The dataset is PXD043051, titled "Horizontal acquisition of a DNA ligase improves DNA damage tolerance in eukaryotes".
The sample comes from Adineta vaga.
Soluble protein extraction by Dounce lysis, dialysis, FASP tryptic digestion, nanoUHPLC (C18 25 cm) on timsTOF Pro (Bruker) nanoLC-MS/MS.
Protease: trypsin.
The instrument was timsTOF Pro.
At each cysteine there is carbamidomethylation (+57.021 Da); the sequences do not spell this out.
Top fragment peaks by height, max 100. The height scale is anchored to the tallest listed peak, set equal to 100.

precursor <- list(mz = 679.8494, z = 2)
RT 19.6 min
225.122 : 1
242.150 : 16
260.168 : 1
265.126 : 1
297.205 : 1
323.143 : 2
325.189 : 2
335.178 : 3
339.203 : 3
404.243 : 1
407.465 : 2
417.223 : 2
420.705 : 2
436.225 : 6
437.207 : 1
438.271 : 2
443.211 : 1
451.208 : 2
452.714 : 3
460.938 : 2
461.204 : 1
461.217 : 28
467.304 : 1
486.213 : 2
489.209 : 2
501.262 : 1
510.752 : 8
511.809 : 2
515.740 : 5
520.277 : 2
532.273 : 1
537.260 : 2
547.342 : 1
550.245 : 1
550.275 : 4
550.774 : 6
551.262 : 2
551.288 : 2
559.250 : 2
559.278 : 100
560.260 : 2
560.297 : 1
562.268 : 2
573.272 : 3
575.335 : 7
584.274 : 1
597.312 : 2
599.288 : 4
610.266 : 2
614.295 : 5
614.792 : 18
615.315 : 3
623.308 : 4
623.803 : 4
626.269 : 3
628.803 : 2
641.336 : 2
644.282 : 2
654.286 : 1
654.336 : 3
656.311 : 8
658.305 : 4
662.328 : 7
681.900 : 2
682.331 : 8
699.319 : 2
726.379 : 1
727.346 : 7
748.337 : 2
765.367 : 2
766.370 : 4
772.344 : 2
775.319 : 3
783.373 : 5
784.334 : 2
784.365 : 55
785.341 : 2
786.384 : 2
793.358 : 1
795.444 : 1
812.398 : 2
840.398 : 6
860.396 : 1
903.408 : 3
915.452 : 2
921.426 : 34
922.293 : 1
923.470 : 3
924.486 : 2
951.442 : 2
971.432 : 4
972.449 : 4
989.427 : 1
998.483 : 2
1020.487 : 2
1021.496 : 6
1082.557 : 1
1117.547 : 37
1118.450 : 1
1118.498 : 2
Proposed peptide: LQPVHGAGYTGMK
Conf.: confident
Lower-ranked matches: -
PTMs: none; Elemental formula: C60H95N17O17S; Precursor error: +2.2 ppm; Explained intensity: 66%; Cleavages seen: 10 of 12; Residues whose order the peaks leave open: G11-K13
Matched peaks: b2-NH3 (225.122), b2 (242.150), int(QPV) (325.189), y3 (335.178), b3 (339.203), y4 (436.225), b4 (438.271), y9++ (461.217), y10++ (510.752), b11-H2O++ (532.273), y11-H2O++ (550.275), y11++ (559.278), b5 (575.335), y5 (599.288), y12-NH3++ (614.792), y12++ (623.308), y6 (656.311), y7 (727.346), y8 (784.365), y9-H2O (903.408), y9 (921.426), b9 (923.470), y10 (1020.487), y11 (1117.547)